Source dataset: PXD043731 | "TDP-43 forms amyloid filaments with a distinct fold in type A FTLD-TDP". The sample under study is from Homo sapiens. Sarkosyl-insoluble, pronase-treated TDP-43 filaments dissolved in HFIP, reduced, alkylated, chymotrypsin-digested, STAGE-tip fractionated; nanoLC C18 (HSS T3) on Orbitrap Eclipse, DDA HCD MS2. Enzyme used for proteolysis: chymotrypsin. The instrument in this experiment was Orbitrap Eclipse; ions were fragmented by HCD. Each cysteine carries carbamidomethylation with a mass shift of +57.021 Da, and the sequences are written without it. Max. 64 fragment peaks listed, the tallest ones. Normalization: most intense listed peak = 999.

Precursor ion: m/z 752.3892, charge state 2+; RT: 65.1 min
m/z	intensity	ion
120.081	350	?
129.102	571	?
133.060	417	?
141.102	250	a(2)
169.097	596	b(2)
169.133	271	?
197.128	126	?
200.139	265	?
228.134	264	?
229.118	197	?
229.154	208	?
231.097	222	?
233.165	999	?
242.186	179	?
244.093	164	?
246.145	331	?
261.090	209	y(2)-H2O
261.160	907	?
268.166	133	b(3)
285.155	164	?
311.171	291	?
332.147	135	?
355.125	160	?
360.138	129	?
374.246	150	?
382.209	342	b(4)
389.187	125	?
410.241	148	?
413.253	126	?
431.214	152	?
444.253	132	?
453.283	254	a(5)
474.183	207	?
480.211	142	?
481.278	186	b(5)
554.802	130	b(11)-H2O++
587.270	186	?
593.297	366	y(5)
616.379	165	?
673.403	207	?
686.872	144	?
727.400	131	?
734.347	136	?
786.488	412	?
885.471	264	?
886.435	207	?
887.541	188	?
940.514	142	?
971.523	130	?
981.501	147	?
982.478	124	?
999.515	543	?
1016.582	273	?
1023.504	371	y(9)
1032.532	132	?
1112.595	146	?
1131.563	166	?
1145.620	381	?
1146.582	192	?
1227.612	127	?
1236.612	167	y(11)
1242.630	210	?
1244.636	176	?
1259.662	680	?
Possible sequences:
1. APVNVTTEVKSVEM, probability 85%
Formula: C64H110N16O23S; Theoretical neutral mass: 1502.7650 Da; Precursor error: -0.8 ppm; Matched intensity: 19%; Backbone bonds with an ion: 5 of 13; Termini: one end was not made by the enzyme; Order not shown by the fragments: A1-P2, T6-V9, K10-M14